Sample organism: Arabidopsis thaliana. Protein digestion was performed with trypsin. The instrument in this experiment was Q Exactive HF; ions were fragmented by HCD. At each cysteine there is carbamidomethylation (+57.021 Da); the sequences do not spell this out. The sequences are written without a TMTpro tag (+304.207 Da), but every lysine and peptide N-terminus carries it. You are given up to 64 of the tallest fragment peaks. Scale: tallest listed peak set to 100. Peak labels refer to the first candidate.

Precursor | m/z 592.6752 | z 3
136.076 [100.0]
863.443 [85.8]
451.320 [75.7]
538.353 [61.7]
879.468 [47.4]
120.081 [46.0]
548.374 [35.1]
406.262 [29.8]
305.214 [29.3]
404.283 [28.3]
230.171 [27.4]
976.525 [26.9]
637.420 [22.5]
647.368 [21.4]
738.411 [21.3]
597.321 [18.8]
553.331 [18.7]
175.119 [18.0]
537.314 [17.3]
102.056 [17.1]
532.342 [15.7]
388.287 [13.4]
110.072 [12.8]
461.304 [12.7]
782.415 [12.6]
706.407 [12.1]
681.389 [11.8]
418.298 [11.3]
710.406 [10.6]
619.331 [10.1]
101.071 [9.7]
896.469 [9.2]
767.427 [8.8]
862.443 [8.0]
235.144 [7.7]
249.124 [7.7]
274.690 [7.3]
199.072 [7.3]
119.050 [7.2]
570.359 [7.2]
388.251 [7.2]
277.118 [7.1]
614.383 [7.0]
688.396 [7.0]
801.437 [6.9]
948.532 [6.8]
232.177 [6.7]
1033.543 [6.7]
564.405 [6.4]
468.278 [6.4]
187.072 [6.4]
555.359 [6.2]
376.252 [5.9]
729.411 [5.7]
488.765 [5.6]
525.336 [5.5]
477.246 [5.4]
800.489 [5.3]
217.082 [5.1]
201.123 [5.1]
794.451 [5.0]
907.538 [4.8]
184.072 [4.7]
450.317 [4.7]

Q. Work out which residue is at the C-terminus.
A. K = lysine.

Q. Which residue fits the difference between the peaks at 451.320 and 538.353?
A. Gap of 87.033 observed, consistent with residue mass 87.032 for serine (S).

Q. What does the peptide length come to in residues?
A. 11 amino acid residues.

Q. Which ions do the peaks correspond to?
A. 451.320 y1; 538.353 y2; 637.420 y3; 800.489 y4; 404.283 b1; 461.304 b2; 532.342 b3; 647.368 b4; 863.443 b6; 976.525 b7; 948.532 a7; 187.072 int. AD; 199.072 int. DT-H2O; 217.082 int. DT; 136.076 Y immonium; 305.214 tag ion

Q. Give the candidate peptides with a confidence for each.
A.
  VGADTDLYVSK	99%

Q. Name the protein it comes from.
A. UFD1 like protein (dl3755w, O23395), residues 529 to 539; it is shared, with other genes numbering 3.